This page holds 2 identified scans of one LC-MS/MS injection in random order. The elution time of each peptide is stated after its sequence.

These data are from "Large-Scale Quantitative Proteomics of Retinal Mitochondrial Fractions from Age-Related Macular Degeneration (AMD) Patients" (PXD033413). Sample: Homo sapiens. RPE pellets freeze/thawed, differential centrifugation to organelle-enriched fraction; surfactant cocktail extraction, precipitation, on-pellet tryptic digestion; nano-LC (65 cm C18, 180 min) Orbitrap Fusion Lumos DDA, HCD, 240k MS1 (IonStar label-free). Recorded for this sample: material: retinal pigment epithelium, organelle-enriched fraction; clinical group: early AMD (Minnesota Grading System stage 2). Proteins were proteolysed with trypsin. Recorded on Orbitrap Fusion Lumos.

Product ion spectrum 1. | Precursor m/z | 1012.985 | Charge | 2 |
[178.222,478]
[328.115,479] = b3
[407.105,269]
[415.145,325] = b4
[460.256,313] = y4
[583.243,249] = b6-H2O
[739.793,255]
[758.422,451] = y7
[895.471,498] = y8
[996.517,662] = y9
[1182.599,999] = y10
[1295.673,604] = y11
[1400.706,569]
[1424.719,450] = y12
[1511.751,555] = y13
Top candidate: PDDSVSELWTHAQVVGER, near certain, 99%
Elution time: 84.6 minutes

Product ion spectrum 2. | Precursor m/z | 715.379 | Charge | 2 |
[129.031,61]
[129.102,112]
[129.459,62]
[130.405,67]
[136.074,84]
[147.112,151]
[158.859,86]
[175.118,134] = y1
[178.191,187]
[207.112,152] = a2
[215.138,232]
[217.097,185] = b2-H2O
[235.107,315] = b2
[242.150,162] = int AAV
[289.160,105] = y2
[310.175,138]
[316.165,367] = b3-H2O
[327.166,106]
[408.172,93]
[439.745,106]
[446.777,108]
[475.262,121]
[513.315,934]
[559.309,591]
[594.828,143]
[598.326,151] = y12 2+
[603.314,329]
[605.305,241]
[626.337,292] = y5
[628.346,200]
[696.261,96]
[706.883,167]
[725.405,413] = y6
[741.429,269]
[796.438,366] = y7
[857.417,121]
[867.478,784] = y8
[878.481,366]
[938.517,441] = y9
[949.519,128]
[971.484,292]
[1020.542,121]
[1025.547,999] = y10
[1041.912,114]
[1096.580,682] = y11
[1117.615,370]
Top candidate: FSVASAAAVLSHNR, near certain, 99%
Elution time: 69.7 minutes